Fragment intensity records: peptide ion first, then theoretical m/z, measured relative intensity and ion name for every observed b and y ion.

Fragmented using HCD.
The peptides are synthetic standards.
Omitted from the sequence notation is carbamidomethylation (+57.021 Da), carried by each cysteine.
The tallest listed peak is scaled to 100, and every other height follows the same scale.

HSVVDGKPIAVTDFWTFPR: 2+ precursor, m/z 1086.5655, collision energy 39
* 175.119:13 <y1>
* 225.098:100 <b2>
* 272.172:17 <y2>
* 324.167:42 <b3>
* 419.240:7 <y3>
* 423.235:17 <b4>
* 538.262:17 <b5>
* 595.283:3 <b6>
* 706.367:6 <y5>
* 723.378:9 <b7>
* 853.436:53 <y6>
* 968.462:4 <y7>
* 1069.510:5 <y8>
* 1168.579:4 <y9>
* 1239.616:8 <y10>
* 1352.700:3 <y11>
* 1449.753:50 <y12>
* 1577.848:2 <y13>
* 1634.869:8 <y14>
* 1749.896:4 <y15>
* 1848.964:2 <y16>

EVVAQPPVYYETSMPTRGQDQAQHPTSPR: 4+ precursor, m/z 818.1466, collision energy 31
* 175.119:6 <y1>
* 229.118:38 <b2>
* 272.172:4 <y2>
* 328.187:17 <b3>
* 399.224:7 <b4>
* 527.282:6 <b5>
* 557.304:17 <y5>
* 694.363:6 <y6>
* 763.022:3 <y20+++>
* 817.377:5 <y21+++>
* 838.417:13 <y15++>
* 850.399:3 <y22+++>
* 882.750:15 <y23+++>
* 893.459:3 <y8>
* 903.937:5 <y16++>
* 915.101:100 <y24+++>
* 947.453:10 <y17++>
* 997.977:17 <y18++>
* 1021.517:16 <y9>
* 1032.489:3 <b28+++>
* 1062.498:19 <y19++>
* 1144.030:14 <y20++>
* 1225.561:19 <y21++>
* 1275.095:6 <y22++>
* 1323.622:14 <y23++>
* 1372.148:8 <y24++>

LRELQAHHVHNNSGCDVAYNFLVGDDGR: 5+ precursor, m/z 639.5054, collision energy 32
* 175.119:8 <y1>
* 232.140:31 <y2>
* 270.192:1 <b2>
* 309.646:4 <y6++>
* 347.167:20 <y3>
* 366.188:1 <y7++>
* 424.741:2 <b7++>
* 445.906:1 <b11+++>
* 462.194:5 <y4>
* 483.920:2 <b12+++>
* 493.270:3 <b8++>
* 512.319:1 <b4>
* 512.931:3 <b13+++>
* 519.216:67 <y5>
* 531.938:3 <b14+++>
* 542.804:2 <b9++>
* 585.281:4 <b15+++>
* 611.334:6 <b10++>
* 618.284:79 <y6>
* 623.624:100 <b16+++>
* 656.647:29 <b17+++>
* 668.355:3 <b11++>
* 680.326:24 <b18+++>
* 711.415:3 <b6>
* 725.377:4 <b12++>
* 731.368:29 <y7>
* 734.680:2 <b19+++>
* 768.893:2 <b13++>
* 772.694:7 <b20+++>
* 797.403:3 <b14++>
* 821.717:5 <b21+++>
* 848.474:3 <b7>
* 877.419:2 <b15++>
* 878.437:6 <y8>
* 934.932:22 <b16++>
* 984.466:8 <b17++>
* 992.480:2 <y9>
* 1019.985:17 <b18++>
* 1084.601:2 <b9>
* 1101.516:3 <b19++>
* 1158.538:4 <b20++>

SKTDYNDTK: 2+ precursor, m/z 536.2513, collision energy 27
* 147.113:9 <y1>
* 216.134:44 <b2>
* 248.160:30 <y2>
* 317.182:6 <b3>
* 363.187:2 <y3>
* 432.209:5 <b4>
* 477.230:5 <y4>
* 492.735:10 <y8++>
* 595.272:2 <b5>
* 640.294:13 <y5>
* 755.321:18 <y6>
* 824.342:22 <b7>
* 856.368:100 <y7>
* 925.390:5 <b8>

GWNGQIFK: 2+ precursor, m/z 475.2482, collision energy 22
* 147.113:8 <y1>
* 244.108:60 <b2>
* 294.181:10 <y2>
* 353.698:2 <y6++>
* 358.151:4 <b3>
* 407.265:4 <y3>
* 415.172:1 <b4>
* 446.737:7 <y7++>
* 535.324:1 <y4>
* 543.231:1 <b5>
* 592.345:24 <y5>
* 656.315:2 <b6>
* 706.388:100 <y6>
* 803.383:3 <b7>